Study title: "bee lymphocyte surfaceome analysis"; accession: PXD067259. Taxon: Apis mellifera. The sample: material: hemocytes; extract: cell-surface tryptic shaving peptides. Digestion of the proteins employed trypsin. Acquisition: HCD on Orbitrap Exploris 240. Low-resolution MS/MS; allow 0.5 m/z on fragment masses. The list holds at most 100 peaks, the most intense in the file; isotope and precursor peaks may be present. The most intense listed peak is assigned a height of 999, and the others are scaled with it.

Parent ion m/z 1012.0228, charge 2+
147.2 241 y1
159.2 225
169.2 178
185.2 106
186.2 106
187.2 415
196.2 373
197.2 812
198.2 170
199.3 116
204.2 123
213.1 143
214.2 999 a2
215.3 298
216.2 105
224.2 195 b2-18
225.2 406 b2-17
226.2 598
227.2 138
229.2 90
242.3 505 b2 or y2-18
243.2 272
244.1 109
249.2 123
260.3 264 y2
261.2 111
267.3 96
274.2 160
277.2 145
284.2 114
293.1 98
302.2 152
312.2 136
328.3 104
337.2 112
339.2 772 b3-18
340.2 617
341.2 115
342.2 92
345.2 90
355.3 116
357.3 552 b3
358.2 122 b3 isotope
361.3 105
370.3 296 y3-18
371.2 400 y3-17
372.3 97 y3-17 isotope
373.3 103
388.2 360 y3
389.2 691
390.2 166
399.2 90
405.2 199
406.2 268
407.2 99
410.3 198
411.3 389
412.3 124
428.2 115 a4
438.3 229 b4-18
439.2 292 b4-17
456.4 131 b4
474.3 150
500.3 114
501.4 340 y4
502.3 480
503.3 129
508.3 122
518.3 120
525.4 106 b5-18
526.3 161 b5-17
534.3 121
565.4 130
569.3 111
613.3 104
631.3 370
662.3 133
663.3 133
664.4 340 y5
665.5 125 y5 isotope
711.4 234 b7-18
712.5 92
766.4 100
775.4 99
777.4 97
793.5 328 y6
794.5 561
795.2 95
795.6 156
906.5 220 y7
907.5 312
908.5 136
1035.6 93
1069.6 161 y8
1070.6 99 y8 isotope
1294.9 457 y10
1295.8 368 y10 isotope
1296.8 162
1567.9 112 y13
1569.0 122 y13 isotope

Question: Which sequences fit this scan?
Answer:
1) QIDVSGEPQYIEYIQLK [secure, 99%]